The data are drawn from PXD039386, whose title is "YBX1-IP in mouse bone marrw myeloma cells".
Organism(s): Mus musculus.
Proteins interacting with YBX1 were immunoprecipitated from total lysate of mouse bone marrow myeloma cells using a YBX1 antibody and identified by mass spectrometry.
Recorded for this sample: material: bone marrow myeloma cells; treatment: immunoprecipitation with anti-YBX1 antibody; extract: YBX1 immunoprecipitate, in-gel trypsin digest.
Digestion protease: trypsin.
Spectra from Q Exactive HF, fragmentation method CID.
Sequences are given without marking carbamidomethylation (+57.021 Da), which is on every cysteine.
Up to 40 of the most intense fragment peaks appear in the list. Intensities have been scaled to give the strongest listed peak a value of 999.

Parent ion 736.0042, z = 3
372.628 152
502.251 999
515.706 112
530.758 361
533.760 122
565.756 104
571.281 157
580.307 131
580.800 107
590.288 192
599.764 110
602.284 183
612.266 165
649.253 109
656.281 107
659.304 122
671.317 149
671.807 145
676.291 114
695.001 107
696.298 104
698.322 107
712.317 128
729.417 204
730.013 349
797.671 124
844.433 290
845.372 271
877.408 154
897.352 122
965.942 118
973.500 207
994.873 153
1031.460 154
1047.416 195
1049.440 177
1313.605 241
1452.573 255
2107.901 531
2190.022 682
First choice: NTEKEQDSDVSEDVKPEEK
Confidence: confident, 99%
PTMs: none | Formula: C89H144N24O41 | Mass error: -0.6 ppm | Intensity explained: 43% | Protein match: SWI/SNF complex subunit SMARCC1 (Smarcc1, P97496) | Organism: Mus musculus | Neutral mass: 2204.991 Da | Residues whose order the peaks leave open: N1-E5, Q6-D7, S8-D9, V14-K15, P16-E17, E18-K19
Identified fragments:
y4 502.25
y6 729.42
y7 844.43
y8 973.50
y9^2 530.76
b5 602.28
b7 845.37
b9 1047.42
b17^2 965.94
y10-18^2 571.28
b6-18 712.32
b9-17^2 515.71
precursor-18^3 730.01